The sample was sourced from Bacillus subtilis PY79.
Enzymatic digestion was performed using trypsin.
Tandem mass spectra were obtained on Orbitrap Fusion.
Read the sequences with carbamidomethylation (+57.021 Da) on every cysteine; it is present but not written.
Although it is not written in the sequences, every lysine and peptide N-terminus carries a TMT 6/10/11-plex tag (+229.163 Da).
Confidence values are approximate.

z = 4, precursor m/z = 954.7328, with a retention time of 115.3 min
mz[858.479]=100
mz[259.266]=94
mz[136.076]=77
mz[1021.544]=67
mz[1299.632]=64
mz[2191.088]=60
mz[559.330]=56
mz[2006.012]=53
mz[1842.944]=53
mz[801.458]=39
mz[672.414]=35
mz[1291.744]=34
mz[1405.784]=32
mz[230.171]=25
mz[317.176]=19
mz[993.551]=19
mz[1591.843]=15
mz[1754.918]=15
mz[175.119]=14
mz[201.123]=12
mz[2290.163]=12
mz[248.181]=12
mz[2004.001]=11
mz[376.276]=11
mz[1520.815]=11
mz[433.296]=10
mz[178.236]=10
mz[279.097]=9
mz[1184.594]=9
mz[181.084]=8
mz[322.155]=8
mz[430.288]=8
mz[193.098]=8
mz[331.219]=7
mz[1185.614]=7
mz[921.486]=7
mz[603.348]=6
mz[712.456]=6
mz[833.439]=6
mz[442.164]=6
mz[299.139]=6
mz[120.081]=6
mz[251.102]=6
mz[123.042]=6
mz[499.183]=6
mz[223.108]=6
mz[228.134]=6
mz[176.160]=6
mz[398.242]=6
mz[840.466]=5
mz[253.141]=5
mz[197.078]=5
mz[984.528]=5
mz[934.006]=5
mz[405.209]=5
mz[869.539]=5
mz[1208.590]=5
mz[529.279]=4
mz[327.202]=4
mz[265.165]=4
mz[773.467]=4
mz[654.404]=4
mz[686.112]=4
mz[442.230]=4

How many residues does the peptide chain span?
Length: 28 residues.

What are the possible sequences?
TVEIEGYYDINVWYSYADNTKTEVVTER (99%)

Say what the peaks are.
175.119 is y1; 405.209 is y3; 603.348 is y5; 833.439 is y7; 1291.744 is y9; 1405.784 is y10; 1520.815 is y11; 1591.843 is y12; 1754.918 is y13; 921.486 is y14++; 2191.088 is y16; 2290.163 is y17; 331.219 is b1; 430.288 is b2; 559.330 is b3; 672.414 is b4; 801.458 is b5; 858.479 is b6; 1021.544 is b7; 1299.632 is b9; 654.404 is b4-H2O; 840.466 is b6-H2O; 773.467 is a5; 993.551 is a7; 201.123 is VT internal; 223.108 is YS-CO internal; 228.134 is IN internal; 251.102 is YS internal; 279.097 is YD internal; 327.202 is INV internal; 442.164 is YYD internal; 442.230 is DINV internal; 499.183 is GYYD internal; 136.076 is imm(Y); 230.171 is tag ion

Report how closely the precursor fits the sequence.
Against the calculated m/z of 954.7319, the error is +1.0 ppm.

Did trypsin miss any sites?
1, namely after K21.

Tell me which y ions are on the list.
y1, y3, y5, y7, y9, y10, y11, y12, y13, y14, y16 and y17.

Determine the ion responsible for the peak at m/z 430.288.
The ion observed at m/z 430.288 is b2. It represents the first 2 residues (TV), charge 1+.